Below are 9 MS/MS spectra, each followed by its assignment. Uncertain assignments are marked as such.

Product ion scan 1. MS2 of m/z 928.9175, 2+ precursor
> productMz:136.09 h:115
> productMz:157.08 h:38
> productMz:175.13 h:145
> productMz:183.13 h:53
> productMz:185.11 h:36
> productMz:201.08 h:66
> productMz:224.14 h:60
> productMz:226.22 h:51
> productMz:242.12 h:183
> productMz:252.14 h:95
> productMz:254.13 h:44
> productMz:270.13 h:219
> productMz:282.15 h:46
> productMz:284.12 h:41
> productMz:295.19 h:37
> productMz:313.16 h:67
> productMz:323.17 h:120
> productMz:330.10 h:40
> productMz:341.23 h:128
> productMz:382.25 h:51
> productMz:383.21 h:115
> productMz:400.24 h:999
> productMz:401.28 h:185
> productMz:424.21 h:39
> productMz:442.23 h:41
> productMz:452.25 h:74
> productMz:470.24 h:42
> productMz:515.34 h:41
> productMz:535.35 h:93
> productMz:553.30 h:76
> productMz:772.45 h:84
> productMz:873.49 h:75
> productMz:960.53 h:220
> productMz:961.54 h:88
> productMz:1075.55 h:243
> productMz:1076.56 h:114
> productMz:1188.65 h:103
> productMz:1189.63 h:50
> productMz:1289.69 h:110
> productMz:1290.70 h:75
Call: SS[+79.9663]LAETLDSTGSLDPQR (confidence 0.60); S[+79.9663]SLAETLDSTGSLDPQR (confidence 0.40)
The fragments leave the site open.
Taxon: Mus musculus; Precursor neutral mass: 1855.820 Da
Fragment assignments (first sequence):
* 400.24 = y3
* 1075.55 = y10
* 960.53 = y9
* 270.13 = b3-H3PO4
* 401.28 = y3 M+1
* 175.13 = y1
* 341.23 = b4-H3PO4
* 383.21 = y3-NH3
* 1076.56 = y10 M+1
* 1289.69 = y12
* 1188.65 = y11
* 961.54 = y9 M+1
* 772.45 = y7
* 873.49 = y8
* 1290.70 = y12 M+1
* 382.25 = y3-H2O
* 1189.63 = y11 M+1
* 470.24 = b5-H3PO4
* 515.34 = y4
* 157.08 = b2-H3PO4

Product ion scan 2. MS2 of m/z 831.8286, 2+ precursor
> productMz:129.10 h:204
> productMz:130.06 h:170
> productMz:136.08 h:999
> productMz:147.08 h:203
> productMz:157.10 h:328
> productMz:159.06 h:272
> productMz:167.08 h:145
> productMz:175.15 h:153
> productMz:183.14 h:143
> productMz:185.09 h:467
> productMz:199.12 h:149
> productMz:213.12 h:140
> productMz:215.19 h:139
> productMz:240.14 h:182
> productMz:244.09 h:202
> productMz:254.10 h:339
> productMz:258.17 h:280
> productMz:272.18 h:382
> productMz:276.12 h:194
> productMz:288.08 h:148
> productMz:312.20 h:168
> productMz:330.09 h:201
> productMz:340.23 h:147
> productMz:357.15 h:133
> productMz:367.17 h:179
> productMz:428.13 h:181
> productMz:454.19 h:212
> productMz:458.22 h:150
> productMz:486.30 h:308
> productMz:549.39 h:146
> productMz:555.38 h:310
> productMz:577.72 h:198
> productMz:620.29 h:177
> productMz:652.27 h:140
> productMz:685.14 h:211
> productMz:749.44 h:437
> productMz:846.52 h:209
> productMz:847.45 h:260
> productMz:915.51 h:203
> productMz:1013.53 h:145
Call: SPSLS[+79.9663]PS[+79.9663]PPS[+79.9663]PIEK (confidence 0.90)
Share of listed intensity explained: 51%; Bonds covered: 6 of 13; Taxon: Mus musculus; Precursor neutral mass: 1661.643 Da
Fragment assignments:
* 185.09 = b2
* 749.44 = y7-H3PO4
* 272.18 = b3
* 254.10 = b3-H2O
* 157.10 = a2
* 555.38 = y5-H3PO4
* 486.30 = y4
* 258.17 = y2-H2O
* 847.45 = y7
* 454.19 = b5-H3PO4
* 129.10 = y1-H2O
* 147.08 = y1
* 244.09 = a3
* 276.12 = y2
* 367.17 = b4-H2O
* 167.08 = b2-H2O
* 1013.53 = y9-H3PO4
* 357.15 = a4

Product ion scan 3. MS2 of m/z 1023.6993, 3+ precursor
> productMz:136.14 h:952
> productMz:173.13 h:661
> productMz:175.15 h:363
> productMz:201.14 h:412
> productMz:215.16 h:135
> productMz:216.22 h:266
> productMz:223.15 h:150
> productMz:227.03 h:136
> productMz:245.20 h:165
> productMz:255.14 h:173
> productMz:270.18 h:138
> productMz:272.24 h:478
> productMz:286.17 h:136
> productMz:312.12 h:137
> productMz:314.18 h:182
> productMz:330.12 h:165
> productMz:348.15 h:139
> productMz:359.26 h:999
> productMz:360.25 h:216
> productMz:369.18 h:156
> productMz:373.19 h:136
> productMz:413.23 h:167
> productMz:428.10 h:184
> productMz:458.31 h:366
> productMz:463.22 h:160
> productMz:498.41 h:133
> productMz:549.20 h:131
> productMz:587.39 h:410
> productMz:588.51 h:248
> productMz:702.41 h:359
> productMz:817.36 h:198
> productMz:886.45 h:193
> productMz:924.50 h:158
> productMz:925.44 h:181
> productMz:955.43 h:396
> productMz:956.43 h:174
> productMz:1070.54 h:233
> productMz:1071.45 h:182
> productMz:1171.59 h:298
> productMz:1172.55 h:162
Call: none found
Precursor neutral mass: 3068.076 Da

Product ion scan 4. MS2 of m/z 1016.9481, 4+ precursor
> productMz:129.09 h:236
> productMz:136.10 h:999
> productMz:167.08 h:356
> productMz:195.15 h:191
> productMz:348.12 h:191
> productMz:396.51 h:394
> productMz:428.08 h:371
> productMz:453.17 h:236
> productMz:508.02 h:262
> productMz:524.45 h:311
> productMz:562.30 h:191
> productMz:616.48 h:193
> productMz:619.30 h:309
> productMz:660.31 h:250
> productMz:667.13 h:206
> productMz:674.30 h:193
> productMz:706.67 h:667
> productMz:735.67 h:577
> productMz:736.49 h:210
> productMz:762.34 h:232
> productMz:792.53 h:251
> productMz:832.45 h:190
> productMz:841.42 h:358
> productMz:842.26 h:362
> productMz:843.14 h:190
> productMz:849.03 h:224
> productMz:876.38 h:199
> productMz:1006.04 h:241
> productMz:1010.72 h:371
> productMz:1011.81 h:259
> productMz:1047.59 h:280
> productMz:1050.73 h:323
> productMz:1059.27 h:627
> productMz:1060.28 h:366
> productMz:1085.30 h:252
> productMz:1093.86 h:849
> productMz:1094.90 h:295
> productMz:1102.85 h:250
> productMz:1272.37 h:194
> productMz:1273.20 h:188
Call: no peptide assigned
Precursor neutral mass: 4063.763 Da

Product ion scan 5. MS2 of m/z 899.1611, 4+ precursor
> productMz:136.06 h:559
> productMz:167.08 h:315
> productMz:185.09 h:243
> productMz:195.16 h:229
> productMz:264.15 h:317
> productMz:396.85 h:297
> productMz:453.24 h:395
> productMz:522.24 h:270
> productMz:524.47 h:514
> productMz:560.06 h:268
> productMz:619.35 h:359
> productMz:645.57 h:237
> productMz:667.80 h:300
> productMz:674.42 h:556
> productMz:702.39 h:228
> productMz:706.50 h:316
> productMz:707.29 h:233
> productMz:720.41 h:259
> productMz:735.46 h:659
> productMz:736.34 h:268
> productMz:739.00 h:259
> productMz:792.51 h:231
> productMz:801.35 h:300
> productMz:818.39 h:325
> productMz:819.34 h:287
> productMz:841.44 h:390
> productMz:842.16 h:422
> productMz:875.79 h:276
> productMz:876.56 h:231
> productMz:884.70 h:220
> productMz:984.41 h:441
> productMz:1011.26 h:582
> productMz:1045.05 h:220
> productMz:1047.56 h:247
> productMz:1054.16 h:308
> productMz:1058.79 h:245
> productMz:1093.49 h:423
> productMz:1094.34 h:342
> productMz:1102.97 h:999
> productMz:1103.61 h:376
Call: unassigned
Precursor neutral mass: 3592.615 Da

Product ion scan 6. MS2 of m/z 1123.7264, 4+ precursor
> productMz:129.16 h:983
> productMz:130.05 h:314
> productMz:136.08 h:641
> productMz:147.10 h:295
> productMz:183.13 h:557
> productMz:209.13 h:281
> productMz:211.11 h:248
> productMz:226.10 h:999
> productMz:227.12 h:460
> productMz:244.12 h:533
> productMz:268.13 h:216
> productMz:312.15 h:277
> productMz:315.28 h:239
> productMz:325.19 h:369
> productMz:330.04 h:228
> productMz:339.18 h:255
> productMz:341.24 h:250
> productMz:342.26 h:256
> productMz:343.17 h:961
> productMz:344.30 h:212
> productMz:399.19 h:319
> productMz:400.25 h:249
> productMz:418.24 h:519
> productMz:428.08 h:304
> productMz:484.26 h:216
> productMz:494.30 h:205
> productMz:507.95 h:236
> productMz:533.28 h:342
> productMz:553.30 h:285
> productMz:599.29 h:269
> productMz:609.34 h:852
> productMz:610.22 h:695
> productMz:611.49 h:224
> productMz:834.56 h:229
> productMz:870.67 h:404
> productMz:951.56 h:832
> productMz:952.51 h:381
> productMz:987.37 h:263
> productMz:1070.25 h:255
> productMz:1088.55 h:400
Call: no reliable match
Precursor neutral mass: 4490.876 Da

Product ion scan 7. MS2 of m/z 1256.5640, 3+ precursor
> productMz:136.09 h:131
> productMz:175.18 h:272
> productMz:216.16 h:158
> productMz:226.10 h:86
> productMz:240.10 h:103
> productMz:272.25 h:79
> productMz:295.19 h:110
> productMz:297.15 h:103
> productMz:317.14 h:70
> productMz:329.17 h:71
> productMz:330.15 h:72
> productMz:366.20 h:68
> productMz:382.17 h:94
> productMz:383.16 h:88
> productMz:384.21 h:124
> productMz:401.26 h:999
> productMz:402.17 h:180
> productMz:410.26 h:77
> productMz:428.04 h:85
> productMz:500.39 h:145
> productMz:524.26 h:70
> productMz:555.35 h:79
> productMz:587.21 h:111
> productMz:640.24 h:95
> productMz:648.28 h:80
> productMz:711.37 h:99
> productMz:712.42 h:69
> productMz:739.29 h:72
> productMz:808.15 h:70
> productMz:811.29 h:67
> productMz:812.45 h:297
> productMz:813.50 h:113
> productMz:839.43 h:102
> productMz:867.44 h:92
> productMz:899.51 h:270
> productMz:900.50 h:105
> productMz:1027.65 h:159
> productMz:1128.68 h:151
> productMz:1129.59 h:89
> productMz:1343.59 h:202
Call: unidentified
Precursor neutral mass: 3766.670 Da

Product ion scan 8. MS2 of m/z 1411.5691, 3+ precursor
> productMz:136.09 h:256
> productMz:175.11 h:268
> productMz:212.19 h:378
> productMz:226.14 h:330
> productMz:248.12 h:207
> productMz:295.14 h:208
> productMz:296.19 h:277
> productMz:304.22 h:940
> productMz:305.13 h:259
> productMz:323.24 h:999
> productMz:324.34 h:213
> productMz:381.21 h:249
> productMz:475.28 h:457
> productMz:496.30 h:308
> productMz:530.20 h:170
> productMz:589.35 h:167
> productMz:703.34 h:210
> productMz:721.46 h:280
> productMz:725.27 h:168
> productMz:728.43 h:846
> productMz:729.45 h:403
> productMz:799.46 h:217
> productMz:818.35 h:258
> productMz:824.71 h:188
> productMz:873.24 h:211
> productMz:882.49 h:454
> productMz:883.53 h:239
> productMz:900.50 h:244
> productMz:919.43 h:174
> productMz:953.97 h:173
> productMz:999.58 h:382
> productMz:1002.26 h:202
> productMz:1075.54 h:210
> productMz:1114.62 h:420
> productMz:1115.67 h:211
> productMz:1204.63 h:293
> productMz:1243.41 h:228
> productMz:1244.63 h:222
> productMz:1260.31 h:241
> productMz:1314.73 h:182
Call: none found
Precursor neutral mass: 4231.685 Da

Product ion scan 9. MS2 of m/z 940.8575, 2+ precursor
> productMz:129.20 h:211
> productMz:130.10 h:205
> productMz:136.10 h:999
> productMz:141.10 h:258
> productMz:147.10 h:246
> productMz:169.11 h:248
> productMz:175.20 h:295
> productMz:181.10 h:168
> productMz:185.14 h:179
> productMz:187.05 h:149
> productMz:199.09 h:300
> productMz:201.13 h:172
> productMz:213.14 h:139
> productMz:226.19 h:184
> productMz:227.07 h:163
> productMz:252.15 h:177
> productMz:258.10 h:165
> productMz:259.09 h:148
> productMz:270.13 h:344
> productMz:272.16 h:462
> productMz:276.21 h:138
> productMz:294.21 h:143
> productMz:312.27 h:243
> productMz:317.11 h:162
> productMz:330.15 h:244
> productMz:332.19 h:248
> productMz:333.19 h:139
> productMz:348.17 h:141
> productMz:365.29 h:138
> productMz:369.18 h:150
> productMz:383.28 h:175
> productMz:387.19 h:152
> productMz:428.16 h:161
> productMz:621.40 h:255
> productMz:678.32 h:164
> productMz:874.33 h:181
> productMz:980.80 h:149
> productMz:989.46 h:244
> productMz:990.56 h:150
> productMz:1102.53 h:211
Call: APTLAELDS[+79.9663]S[+79.9663]DSEEEK (confidence 0.50); APTLAELDSS[+79.9663]DS[+79.9663]EEEK (confidence 0.10); APTLAELDS[+79.9663]SDS[+79.9663]EEEK (confidence 0.10); APT[+79.9663]LAELDS[+79.9663]SDSEEEK (confidence 0.10)
The fragments leave the site open.
Precursor neutral mass: 1879.700 Da
Fragment assignments (first sequence):
* 270.13 = b3
* 141.10 = a2
* 621.40 = y5
* 169.11 = b2
* 147.10 = y1
* 129.20 = y1-H2O
* 252.15 = b3-H2O
* 383.28 = b4
* 258.10 = y2-H2O
* 678.32 = b7-H2O
* 387.19 = y3-H2O
* 276.21 = y2
* 365.29 = b4-H2O

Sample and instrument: This sample is of Mus musculus origin. Recorded on Orbitrap Fusion Lumos. Fragments were measured at unit resolution, so match them within 0.5 m/z.